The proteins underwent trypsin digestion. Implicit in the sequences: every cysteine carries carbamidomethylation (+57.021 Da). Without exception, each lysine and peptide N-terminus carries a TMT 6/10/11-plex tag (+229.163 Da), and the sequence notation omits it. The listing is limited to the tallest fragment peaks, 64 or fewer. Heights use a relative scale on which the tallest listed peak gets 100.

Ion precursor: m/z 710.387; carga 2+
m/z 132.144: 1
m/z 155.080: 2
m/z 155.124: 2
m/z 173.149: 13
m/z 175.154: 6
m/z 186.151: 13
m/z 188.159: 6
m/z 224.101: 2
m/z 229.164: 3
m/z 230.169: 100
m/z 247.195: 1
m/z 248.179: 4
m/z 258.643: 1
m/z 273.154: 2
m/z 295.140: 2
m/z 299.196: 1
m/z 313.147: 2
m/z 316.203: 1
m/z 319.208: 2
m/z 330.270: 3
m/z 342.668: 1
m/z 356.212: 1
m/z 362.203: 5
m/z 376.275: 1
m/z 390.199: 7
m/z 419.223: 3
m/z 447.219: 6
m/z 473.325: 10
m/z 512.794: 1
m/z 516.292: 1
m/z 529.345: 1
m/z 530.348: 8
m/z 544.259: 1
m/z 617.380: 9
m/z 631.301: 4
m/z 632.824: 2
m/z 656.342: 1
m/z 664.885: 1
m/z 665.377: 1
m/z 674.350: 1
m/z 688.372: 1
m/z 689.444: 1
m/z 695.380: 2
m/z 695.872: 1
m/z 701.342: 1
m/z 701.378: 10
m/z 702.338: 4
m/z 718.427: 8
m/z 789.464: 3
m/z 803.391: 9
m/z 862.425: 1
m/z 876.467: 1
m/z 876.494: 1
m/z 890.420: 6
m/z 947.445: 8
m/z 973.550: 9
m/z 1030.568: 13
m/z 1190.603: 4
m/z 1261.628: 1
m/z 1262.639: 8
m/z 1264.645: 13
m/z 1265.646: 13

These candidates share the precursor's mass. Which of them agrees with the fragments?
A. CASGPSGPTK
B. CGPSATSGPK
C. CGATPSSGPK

Selected: B, CGPSATSGPK. In terms of matched b and y ions, the counts are 5 for A, 16 for B and 11 for C.

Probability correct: 99%
Annotation: {"376.275": "y1", "473.325": "y2", "530.348": "y3", "617.380": "y4", "718.427": "y5", "789.464": "y6", "876.494": "y7", "973.550": "y8", "1030.568": "y9", "390.199": "b1", "447.219": "b2", "631.301": "b4", "702.338": "b5", "803.391": "b6", "890.420": "b7", "947.445": "b8", "362.203": "a1", "419.223": "a2", "674.350": "a5", "862.425": "a7", "701.378": "p-H2O++", "313.147": "internal-GPSA", "230.169": "whole tag"}